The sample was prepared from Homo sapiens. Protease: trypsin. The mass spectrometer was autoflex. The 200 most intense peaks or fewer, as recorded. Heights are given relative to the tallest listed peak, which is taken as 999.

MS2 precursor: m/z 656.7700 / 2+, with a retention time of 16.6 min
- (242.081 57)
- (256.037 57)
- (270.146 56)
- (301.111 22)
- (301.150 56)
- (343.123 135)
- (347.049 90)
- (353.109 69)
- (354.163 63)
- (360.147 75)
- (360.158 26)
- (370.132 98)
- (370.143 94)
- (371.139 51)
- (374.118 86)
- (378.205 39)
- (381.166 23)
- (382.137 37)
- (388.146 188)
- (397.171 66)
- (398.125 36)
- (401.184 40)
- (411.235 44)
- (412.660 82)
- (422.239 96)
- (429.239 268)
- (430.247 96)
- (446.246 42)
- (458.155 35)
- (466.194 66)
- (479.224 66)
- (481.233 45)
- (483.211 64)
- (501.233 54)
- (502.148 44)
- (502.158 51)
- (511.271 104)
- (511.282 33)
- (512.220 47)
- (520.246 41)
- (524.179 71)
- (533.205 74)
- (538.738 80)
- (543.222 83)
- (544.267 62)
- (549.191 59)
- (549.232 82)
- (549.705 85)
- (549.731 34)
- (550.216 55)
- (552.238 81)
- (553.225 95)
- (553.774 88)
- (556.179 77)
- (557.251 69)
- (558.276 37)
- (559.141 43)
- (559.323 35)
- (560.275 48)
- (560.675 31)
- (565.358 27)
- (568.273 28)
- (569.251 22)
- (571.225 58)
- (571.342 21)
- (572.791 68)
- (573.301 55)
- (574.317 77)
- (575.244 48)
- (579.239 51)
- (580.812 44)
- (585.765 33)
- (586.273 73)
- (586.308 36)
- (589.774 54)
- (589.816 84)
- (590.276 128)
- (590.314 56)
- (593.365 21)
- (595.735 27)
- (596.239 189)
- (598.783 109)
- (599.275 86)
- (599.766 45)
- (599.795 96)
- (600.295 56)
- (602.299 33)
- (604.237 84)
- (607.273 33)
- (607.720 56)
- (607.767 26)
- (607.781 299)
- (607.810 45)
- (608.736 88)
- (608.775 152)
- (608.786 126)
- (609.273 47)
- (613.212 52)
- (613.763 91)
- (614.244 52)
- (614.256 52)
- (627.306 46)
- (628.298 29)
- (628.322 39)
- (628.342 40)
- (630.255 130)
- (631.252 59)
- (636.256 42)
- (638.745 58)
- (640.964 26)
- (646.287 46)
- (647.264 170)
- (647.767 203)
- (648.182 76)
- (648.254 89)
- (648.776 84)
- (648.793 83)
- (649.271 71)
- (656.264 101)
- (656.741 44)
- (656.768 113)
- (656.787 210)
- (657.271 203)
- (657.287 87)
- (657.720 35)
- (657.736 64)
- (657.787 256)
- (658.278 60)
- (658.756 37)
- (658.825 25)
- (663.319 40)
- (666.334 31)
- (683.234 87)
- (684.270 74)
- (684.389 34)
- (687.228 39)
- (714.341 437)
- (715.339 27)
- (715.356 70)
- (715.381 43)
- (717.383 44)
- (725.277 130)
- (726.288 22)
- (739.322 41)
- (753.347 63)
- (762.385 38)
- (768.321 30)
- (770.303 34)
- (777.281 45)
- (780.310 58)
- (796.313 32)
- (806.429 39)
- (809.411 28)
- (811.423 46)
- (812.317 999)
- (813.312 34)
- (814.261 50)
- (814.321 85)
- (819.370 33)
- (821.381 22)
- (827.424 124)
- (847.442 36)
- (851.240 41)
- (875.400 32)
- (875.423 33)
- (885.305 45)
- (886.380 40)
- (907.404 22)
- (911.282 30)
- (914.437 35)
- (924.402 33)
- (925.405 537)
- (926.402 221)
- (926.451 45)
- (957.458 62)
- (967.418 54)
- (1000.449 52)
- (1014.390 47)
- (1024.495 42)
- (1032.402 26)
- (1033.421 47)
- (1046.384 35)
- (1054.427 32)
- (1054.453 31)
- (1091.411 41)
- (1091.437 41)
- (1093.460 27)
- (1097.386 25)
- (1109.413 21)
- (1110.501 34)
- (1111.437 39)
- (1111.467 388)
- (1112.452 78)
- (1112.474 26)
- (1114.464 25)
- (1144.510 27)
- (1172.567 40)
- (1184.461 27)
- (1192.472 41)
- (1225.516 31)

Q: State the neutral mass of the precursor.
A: Taking the proton mass 1.00728 off the m/z and then multiplying by 2 gives 1311.525 Da.

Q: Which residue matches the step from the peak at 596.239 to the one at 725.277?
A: Measured gap 129.038 versus residue mass 129.043: a match to glutamate (E).

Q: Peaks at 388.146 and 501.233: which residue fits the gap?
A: Gap 113.087: leucine or isoleucine (L/I), residue mass 113.084.

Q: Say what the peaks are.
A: 242.081 [b3-NH3], 301.111 [internal NGE], 370.132 [b4-H2O], 388.146 [b4], 429.239 [y5], 430.247 [y5 M+1], 483.211 [b5-H2O], 501.233 [b5], 571.225 [b6-NH3], 596.239 [y6], 607.781 [precursor-H3PO4^2+], 627.306 [y7-H3PO4], 647.767 [precursor-H2O^2+], 648.254 [precursor-NH3^2+], 714.341 [y8-H3PO4], 715.339 [y8-H3PO4 M+1], 725.277 [y7], 812.317 [y8], 827.424 [y9-H3PO4], 907.404 [y9-H2O], 925.405 [y9], 926.402 [y9 M+1], 1054.453 [y10], 1091.411 [b11-H2O], 1093.460 [y11-H2O], 1109.413 [b11], 1111.467 [y11], 1112.474 [y11 M+1], 1225.516 [y12]

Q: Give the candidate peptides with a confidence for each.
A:
1. SNGELSES[Phospho]PGAGK (prob. 99%)

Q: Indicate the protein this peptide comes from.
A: Nucleosome-remodeling factor subunit BPTF (BPTF, Q12830), residues 756 to 768.

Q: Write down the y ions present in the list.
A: y5, y6, y7, y8, y9, y10, y11 and y12.

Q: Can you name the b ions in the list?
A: b4, b5 and b11.